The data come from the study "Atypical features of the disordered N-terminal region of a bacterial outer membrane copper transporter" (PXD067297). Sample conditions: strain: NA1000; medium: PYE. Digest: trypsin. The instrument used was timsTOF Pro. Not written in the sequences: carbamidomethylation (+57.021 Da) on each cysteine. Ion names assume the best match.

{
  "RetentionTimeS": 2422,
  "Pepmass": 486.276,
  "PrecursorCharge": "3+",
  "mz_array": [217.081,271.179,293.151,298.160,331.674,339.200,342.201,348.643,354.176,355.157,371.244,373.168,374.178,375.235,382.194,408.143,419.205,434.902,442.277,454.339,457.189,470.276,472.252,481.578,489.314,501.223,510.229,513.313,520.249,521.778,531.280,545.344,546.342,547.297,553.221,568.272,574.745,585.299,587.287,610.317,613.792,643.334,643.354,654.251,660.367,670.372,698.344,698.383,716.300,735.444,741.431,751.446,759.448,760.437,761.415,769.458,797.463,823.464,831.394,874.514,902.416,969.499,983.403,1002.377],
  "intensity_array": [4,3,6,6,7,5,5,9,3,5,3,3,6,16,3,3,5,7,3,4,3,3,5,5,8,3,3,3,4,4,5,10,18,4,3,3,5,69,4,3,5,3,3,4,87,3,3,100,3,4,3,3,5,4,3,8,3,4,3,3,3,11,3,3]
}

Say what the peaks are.
b6 = 698.383 | y6 = 660.367 | b5 = 585.299 | y3 = 375.235 | b9 = 969.499 | y5 = 545.344 | a7 = 769.458 | b5++ = 293.151 | y7 = 759.448 | a4 = 442.277 | y2-NH3 = 271.179 | y6-NH3 = 643.334 | b4 = 470.276 | y7-H2O = 741.431 | b5-NH3 = 568.272 | b7 = 797.463

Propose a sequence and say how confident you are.
IRAEDLVDGLSIR 99%

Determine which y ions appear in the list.
y3, y5, y6 and y7.

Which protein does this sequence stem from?
DNA-directed RNA polymerase subunit beta' (rpoC, Q9AAU1), residues 1028 to 1040.

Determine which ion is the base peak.
Peak at m/z 698.383, assigned b6: the first 6 residues (IRAEDL), charge 1+.